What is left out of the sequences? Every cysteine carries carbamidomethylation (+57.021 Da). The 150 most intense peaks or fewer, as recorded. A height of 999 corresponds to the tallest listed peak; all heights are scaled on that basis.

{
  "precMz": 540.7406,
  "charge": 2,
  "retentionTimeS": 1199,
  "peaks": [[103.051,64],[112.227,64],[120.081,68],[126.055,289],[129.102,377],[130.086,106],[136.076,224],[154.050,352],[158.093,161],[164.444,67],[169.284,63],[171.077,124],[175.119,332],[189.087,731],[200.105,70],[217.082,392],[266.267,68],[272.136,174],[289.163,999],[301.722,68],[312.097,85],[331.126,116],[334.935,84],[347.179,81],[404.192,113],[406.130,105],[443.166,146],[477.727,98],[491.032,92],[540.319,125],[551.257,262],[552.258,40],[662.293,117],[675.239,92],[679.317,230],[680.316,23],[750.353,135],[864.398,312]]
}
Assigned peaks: 120.081 (imm(F)), 158.093 (y1-NH3), 175.119 (y1), 189.087 (a2), 200.105 (int. AQ), 217.082 (b2), 272.136 (y2-NH3), 289.163 (y2), 331.126 (b3), 404.192 (y3), 551.257 (y4), 552.258 (y4 13C), 662.293 (y5-NH3), 679.317 (y5), 680.316 (y5 13C), 750.353 (y6), 864.398 (y7)
Proposed sequence: SENAQFDNR [99%]
Modifications: none
Chemical formula: C43H65N15O18
Calculated monoisotopic mass: 1079.4632 Da
Matched intensity: 61%
Backbone bonds with an ion: 7 of 8
Precursor neutral mass: 1079.467 Da
Order not shown by the fragments: S1-E2

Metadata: The sample: material: cell pellet. The protein sample was treated with trypsin for digestion. Analysis was carried out on Q Exactive.